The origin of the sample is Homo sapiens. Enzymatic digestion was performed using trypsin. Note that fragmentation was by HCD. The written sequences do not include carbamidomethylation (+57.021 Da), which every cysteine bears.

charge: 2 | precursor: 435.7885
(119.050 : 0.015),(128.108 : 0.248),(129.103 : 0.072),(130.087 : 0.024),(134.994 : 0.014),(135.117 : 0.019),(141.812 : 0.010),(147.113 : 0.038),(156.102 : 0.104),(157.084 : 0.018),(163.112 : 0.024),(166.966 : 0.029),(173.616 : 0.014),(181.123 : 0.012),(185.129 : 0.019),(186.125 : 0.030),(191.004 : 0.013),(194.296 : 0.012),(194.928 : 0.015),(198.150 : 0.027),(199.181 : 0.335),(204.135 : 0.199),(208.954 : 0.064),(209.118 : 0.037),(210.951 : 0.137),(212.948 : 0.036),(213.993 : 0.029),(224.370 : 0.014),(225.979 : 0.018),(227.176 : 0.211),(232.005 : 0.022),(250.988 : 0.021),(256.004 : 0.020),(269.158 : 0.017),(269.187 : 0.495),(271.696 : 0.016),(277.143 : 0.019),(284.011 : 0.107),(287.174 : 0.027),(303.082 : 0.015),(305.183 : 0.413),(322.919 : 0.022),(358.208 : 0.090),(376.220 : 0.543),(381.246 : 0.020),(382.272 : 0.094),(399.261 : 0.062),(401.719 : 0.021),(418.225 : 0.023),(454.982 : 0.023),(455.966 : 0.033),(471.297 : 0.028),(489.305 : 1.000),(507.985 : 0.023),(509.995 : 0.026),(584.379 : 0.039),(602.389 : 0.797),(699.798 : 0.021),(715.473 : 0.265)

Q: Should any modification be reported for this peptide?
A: Yes, acetylation on the N-terminus.

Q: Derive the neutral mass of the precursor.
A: By the relation M = (m/z − 1.00728) × 2, M is 869.562 Da.

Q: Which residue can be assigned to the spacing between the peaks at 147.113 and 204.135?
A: The interval measures 57.022 and matches glycine (G), residue mass 57.021.

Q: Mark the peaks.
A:
147.11 y1 +K
204.14 y2 +G
305.18 y3 +T
376.22 y4 +A
489.31 y5 +I
602.39 y6 +L
715.47 y7 +L
156.10 b1 +[Acetyl]-L
269.19 b2 +L
382.27 b3 +L
129.10 y1-H2O
130.09 y1-NH3
186.13 y2-H2O
287.17 y3-H2O
358.21 y4-H2O
471.30 y5-H2O
584.38 y6-H2O
128.11 a1
185.13 internal IA
199.18 internal LL-CO
227.18 internal LL
399.26 internal LIAT

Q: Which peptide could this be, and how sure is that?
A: [Acetyl]-LLLIATGK
Probability correct: 0.99